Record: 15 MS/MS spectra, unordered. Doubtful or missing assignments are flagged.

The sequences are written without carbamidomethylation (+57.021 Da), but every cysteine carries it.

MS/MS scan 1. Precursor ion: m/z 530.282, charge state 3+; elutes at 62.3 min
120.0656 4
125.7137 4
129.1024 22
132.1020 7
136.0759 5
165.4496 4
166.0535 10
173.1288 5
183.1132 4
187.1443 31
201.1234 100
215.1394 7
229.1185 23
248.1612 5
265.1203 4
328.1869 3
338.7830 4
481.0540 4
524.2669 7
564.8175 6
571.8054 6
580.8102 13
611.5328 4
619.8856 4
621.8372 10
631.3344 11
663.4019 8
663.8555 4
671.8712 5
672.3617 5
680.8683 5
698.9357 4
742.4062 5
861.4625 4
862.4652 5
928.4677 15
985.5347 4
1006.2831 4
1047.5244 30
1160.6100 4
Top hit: DIVTIGECRPLSKT
Reliability: firm
Mods: only the fixed ones; From protein: Small ribosomal subunit protein uS17 (LOC113499276, A0A7E5W4F0); Protein's organism: Trichoplusia ni; Stretches of unproven order: D1-I2, G6-E7, C8-S12
Interpreted peaks: 120.0656: y1, 248.1612: y2, 861.4625: y7, 1047.5244: y9, 524.2669: y9^2+, 1160.6100: y10, 580.8102: y10^2+, 631.3344: y11^2+, 680.8683: y12^2+, 229.1185: b2, 328.1869: b3, 571.8054: y10-H2O^2+, 201.1234: a2, 187.1443: internal TI-CO, 215.1394: internal TI

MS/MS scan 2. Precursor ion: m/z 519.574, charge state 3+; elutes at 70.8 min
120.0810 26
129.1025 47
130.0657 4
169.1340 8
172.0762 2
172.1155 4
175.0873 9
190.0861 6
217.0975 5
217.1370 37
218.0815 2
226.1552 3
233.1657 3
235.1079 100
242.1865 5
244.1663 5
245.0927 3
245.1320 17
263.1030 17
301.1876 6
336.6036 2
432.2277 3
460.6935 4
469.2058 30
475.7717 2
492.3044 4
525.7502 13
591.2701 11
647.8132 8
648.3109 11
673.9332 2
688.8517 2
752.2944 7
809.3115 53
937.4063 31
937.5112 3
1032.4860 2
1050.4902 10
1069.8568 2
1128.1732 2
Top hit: DFIMIKGCCMGPK
Reliability: firm
Mods: only the fixed ones; From protein: 60S ribosomal protein L3 (LOC113506956, A0A7E5WYP5); Protein's organism: Trichoplusia ni; Stretches of unproven order: D1-F2, P12-K13
Interpreted peaks: 244.1663: y2, 301.1876: y3, 432.2277: y4, 752.2944: y6, 809.3115: y7, 937.4063: y8, 469.2058: y8^2+, 1050.4902: y9, 525.7502: y9^2+, 591.2701: y10^2+, 647.8132: y11^2+, 263.1030: b2, 129.1025: y1-H2O, 226.1552: y2-H2O, 460.6935: y8-NH3^2+, 245.0927: b2-H2O, 235.1079: a2, 217.1370: internal IM-CO, 242.1865: internal IK, 245.1320: internal IM, 120.0810: F immonium, 648.3109: y11^2+ isotope

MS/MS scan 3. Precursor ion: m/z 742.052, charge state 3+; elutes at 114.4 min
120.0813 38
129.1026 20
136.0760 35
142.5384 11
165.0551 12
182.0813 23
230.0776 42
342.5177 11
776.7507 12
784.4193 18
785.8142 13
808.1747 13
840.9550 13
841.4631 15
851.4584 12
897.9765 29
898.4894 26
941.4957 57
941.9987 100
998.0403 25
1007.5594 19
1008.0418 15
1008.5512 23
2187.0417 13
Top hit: DNLSNLERQFSVLREQLY
Reliability: good
Mods: none; From protein: Breast cancer metastasis-suppressor 1-like protein (LOC113503653, A0A7E5WMY6); Protein's organism: Trichoplusia ni; Stretches of unproven order: D1-N2, E7-F10, S11-L17
Interpreted peaks: 182.0813: y1, 1007.5594: y8, 784.4193: y12^2+, 840.9550: y13^2+, 897.9765: y14^2+, 941.4957: y15^2+, 998.0403: y16^2+, 230.0776: b2, 120.0813: F immonium, 136.0760: Y immonium, 841.4631: y13^2+ isotope, 941.9987: y15^2+ isotope

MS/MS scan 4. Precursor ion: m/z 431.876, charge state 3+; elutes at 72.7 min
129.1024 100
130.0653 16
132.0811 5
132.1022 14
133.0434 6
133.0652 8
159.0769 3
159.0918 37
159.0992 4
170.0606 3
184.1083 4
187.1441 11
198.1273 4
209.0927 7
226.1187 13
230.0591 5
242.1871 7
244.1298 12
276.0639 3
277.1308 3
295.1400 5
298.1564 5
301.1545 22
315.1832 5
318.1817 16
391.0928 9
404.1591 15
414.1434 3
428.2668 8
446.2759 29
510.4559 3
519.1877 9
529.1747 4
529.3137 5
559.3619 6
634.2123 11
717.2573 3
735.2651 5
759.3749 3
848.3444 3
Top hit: DKCN(+0.98)DTIKWL
Reliability: firm
Mods: deamidation on N4; Stretches of unproven order: D1-K2
Interpreted peaks: 132.1022: y1, 318.1817: y2, 446.2759: y3, 559.3619: y4, 244.1298: b2, 404.1591: b3, 519.1877: b4, 634.2123: b5, 735.2651: b6, 848.3444: b7, 428.2668: y3-H2O, 226.1187: b2-H2O, 717.2573: b6-H2O, 242.1871: internal IK, 276.0639: internal CN(+0.98), 315.1832: internal KW, 391.0928: internal CN(+0.98)D, 529.3137: internal TIKW, 133.0434: C(cam) immonium, 159.0918: W immonium

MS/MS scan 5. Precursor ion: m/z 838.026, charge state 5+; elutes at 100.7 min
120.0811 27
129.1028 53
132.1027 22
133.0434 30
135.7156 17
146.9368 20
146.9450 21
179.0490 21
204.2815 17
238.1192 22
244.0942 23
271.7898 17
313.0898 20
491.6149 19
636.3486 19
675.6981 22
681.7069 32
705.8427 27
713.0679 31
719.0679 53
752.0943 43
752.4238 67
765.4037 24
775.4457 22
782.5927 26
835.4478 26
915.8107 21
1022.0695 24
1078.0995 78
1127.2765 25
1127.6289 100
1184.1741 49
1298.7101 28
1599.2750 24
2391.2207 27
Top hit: DSKLTRILQESLGGNARTTIVICCSPASFNESETKSTL via the M+2 peak
Reliability: tentative
Interpreted peaks: 132.1027: y1, 765.4037: y7, 705.8427: y13^2+, 636.3486: b11^2+, 1078.0995: b20^2+, 719.0679: b20^3+, 1127.6289: b21^2+, 752.0943: b21^3+, 1184.1741: b22^2+, 244.0942: internal NE, 120.0811: F immonium, 133.0434: C(cam) immonium, 752.4238: b21^3+ isotope

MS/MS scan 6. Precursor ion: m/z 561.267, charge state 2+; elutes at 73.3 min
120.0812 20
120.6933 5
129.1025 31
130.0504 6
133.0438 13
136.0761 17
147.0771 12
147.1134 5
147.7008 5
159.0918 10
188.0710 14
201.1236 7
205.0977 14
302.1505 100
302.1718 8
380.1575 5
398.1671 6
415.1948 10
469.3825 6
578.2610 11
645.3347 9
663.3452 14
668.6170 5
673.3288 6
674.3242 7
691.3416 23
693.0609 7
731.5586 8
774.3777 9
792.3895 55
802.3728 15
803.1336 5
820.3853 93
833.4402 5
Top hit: EERYLEPW
Reliability: firm
Mods: none; Stretches of unproven order: E1-R3
Interpreted peaks: 205.0977: y1, 302.1505: y2, 415.1948: b3, 578.2610: b4, 691.3416: b5, 820.3853: b6, 398.1671: b3-NH3, 673.3288: b5-H2O, 802.3728: b6-H2O, 663.3452: a5, 792.3895: a6, 136.0761: Y immonium, 159.0918: W immonium

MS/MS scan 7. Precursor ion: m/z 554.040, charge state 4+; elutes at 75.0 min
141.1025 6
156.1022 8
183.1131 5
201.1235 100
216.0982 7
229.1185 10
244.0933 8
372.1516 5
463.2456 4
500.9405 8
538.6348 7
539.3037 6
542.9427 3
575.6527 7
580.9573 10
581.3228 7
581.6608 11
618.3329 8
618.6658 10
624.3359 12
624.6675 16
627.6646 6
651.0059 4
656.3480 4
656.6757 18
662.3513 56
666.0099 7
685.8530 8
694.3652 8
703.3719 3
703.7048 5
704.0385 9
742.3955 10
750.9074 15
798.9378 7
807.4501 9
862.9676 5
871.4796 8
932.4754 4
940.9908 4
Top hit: DINEQLLSSGARRPRCDLL
Reliability: good
Mods: only the fixed ones; Stretches of unproven order: D1-I2, S8-L19
Interpreted peaks: 694.3652: y12^2+, 463.2456: y12^3+, 750.9074: y13^2+, 500.9405: y13^3+, 807.4501: y14^2+, 538.6348: y14^3+, 871.4796: y15^2+, 581.3228: y15^3+, 624.3359: y16^3+, 662.3513: y17^3+, 229.1185: b2, 685.8530: y12-NH3^2+, 742.3955: y13-NH3^2+, 798.9378: y14-NH3^2+, 862.9676: y15-NH3^2+, 201.1235: a2, 216.0982: internal SGA, 244.0933: internal NE, 372.1516: internal NEQ, 581.6608: y15^3+ isotope, 624.6675: y16^3+ isotope

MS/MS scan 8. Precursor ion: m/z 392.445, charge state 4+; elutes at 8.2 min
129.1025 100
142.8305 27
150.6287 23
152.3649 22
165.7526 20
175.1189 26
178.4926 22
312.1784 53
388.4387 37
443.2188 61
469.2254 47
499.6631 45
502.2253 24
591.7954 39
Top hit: DRTEKDKNHMHR
Reliability: good
Mods: none; From protein: Uncharacterized protein LOC113496134 (LOC113496134, A0A7E5VRY9); Protein's organism: Trichoplusia ni; Stretches of unproven order: D1-E4, D6-H9
Interpreted peaks: 175.1189: y1, 312.1784: y2, 443.2188: y3, 469.2254: y7^2+, 502.2253: b4

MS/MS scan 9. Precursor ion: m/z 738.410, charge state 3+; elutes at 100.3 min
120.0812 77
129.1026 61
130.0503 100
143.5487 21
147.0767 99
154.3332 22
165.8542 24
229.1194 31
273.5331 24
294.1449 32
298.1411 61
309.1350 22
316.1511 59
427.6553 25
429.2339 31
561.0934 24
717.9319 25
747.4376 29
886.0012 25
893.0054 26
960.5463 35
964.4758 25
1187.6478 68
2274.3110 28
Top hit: DSLIVEVAKAPTIRPTVEFQ
Reliability: good
Mods: none; Stretches of unproven order: D1-L3, V5-A10, P11-R14, P15-E18
Interpreted peaks: 147.0767: y1, 294.1449: y2, 1187.6478: y10, 893.0054: y16^2+, 316.1511: b3, 429.2339: b4, 747.4376: b14^2+, 960.5463: b18^2+, 130.0503: y1-NH3, 298.1411: b3-H2O, 229.1194: internal VE, 120.0812: F immonium

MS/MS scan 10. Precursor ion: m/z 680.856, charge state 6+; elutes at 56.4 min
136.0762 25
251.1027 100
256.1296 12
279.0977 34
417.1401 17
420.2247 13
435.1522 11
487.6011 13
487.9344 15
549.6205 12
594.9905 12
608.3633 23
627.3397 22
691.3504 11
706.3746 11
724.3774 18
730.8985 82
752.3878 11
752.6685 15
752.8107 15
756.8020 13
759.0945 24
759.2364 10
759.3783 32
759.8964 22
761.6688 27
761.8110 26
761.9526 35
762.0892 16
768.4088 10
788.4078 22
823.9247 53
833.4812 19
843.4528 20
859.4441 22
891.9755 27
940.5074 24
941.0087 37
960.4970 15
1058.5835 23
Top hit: DYSSVPAGRSATFAPPHTGVAQPPPQPPHAPQPQPHAKR via the M+3 peak
Reliability: tentative
Interpreted peaks: 608.3633: y5, 833.4812: y7, 1058.5835: y9, 730.8985: y13^2+, 487.6011: y13^3+, 843.4528: y15^2+, 891.9755: y16^2+, 594.9905: y16^3+, 940.5074: y17^2+, 627.3397: y17^3+, 279.0977: b2, 435.1522: b4-H2O, 251.1027: a2, 420.2247: internal QPPP, 136.0762: Y immonium, 487.9344: y13^3+ isotope, 941.0087: y17^2+ isotope

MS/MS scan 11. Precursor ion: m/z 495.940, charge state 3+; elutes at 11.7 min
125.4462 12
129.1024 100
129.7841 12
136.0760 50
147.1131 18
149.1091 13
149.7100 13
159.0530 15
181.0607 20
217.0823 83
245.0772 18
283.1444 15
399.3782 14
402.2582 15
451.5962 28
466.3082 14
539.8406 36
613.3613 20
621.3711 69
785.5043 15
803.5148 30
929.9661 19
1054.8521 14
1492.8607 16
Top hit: DEYFKKNKKSAK
Reliability: good
Mods: none; From protein: Large ribosomal subunit protein eL6 (LOC113503104, A0A7E5WJ27); Protein's organism: Trichoplusia ni; Stretches of unproven order: D1-E2, K6-A11
Interpreted peaks: 147.1131: y1, 803.5148: y7, 402.2582: y7^2+, 466.3082: y8^2+, 539.8406: y9^2+, 621.3711: y10^2+, 245.0772: b2, 129.1024: y1-H2O, 785.5043: y7-H2O, 217.0823: a2, 136.0760: Y immonium

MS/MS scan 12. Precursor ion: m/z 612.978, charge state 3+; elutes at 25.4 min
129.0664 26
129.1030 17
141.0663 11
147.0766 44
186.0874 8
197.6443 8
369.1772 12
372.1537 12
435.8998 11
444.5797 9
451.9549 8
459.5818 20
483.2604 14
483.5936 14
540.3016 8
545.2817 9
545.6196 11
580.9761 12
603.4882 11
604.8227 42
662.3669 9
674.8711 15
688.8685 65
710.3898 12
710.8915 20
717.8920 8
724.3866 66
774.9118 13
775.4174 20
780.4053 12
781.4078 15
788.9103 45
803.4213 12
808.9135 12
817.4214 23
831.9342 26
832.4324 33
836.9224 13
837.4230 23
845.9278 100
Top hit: EERPRKSPVEPAAEGGAG
Reliability: good
Mods: none; From protein: Cleavage and polyadenylation specificity factor subunit 6 (LOC113500207, A0A7E5W943); Protein's organism: Trichoplusia ni; Stretches of unproven order: E1-V9, P11-A12, A17-G18
Interpreted peaks: 147.0766: y2, 540.3016: b9^2+, 604.8227: b10^2+, 688.8685: b12^2+, 724.3866: b13^2+, 788.9103: b14^2+, 817.4214: b15^2+, 845.9278: b16^2+, 129.0664: y2-H2O, 186.0874: y3-H2O, 372.1537: y5-H2O, 781.4078: y16-NH3^2+, 808.9135: b15-NH3^2+, 836.9224: b16-H2O^2+, 837.4230: b16-NH3^2+, 369.1772: internal EPAA

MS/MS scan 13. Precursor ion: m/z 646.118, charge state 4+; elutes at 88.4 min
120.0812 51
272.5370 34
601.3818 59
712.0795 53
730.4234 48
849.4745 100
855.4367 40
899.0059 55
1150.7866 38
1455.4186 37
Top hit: SSQKQILVPIRLDMEIEGQKLR
Reliability: tentative
Interpreted peaks: 601.3818: y5, 730.4234: y6, 849.4745: y14^2+, 899.0059: y15^2+

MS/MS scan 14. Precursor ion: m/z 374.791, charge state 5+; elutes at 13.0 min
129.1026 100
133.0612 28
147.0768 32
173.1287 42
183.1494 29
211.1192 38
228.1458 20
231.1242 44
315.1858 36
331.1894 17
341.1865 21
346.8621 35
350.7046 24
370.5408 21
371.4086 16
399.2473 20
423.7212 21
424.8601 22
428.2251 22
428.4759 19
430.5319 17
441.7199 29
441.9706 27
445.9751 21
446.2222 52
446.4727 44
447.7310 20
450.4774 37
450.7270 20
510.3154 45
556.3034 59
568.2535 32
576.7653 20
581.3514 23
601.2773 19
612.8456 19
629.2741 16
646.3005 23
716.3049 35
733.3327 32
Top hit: AARPGKHGPQHSMRPEN
Reliability: good
Mods: none; From protein: La-related protein 1-like (LOC113508673, A0A7E5X2W4); Protein's organism: Trichoplusia ni; Stretches of unproven order: A1-K6, G8-H11, M13-E16
Interpreted peaks: 133.0612: y1, 646.3005: y5, 733.3327: y6, 576.7653: y10^2+, 430.5319: y11^3+, 581.3514: b6, 629.2741: y5-NH3, 716.3049: y6-NH3, 568.2535: y10-NH3^2+, 350.7046: b7-H2O^2+

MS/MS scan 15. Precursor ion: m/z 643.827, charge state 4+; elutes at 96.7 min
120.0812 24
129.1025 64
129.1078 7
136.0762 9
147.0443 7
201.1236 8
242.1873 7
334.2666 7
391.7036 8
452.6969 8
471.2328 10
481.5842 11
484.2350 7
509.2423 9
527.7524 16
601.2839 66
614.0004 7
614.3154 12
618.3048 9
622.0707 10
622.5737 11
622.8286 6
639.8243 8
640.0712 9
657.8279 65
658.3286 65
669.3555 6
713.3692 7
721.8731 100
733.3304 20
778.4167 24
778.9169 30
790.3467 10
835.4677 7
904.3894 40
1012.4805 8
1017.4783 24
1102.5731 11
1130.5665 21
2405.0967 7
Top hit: DRAQFN(+0.98)GNLIKIFSGEYERARS
Reliability: firm
Mods: deamidation on N6; From protein: SPARC-related modular calcium-binding protein 1 isoform X1 (LOC113493992, A0A7E5VHS4); Protein's organism: Trichoplusia ni; Stretches of unproven order: D1-Q4, G15-S22
Interpreted peaks: 484.2350: y8^2+, 527.7524: y9^2+, 601.2839: y10^2+, 657.8279: y11^2+, 721.8731: y12^2+, 481.5842: y12^3+, 778.4167: y13^2+, 614.0004: y16^3+, 471.2328: b4, 618.3048: b5, 733.3304: b6, 790.3467: b7, 904.3894: b8, 452.6969: b8^2+, 1017.4783: b9, 509.2423: b9^2+, 1130.5665: b10, 713.3692: y12-NH3^2+, 1102.5731: a10, 242.1873: internal IK, 120.0812: F immonium, 136.0762: Y immonium, 658.3286: y11^2+ isotope, 778.9169: y13^2+ isotope

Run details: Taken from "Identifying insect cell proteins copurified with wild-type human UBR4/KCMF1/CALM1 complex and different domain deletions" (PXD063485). Organism(s): Trichoplusia ni. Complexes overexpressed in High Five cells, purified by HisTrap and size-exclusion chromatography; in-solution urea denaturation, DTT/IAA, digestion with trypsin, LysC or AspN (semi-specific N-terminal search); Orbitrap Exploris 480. Sample details: strain: High Five cells; material: purified recombinant human UBR4/KCMF1/CALM1 complex with copurified insect proteins; extract: HisTrap affinity and size-exclusion purification. Digested with Asp-N. Fragmentation: HCD; instrument: Orbitrap Exploris 480.